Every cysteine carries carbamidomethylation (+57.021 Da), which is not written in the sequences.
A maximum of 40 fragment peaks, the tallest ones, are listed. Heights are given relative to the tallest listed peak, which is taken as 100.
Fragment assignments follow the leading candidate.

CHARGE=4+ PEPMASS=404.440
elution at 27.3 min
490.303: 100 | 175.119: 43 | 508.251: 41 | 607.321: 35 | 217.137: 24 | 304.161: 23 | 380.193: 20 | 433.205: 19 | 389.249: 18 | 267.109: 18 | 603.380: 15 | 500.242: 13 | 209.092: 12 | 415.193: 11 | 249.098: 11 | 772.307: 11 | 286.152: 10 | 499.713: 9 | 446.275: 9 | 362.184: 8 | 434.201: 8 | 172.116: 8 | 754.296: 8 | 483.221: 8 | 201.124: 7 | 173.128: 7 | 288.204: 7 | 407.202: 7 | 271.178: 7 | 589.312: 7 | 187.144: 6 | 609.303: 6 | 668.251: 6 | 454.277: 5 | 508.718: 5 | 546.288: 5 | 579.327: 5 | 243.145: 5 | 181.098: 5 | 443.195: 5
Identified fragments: none
Ranked matches: no confident match
Neutral mass: 1613.731 Da

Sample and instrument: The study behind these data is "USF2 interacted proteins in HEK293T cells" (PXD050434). The sample derives from Homo sapiens. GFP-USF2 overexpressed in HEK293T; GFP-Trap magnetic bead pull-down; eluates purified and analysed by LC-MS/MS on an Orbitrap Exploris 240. Recorded for this sample: strain: HEK293T; material: cells; genotype: overexpression of GFP-USF2; treatment: GFP-Trap pull-down (bait GFP-USF2); extract: GFP-Trap eluate. Digestion: trypsin. Spectra were acquired by HCD fragmentation; the instrument was Orbitrap Exploris 240.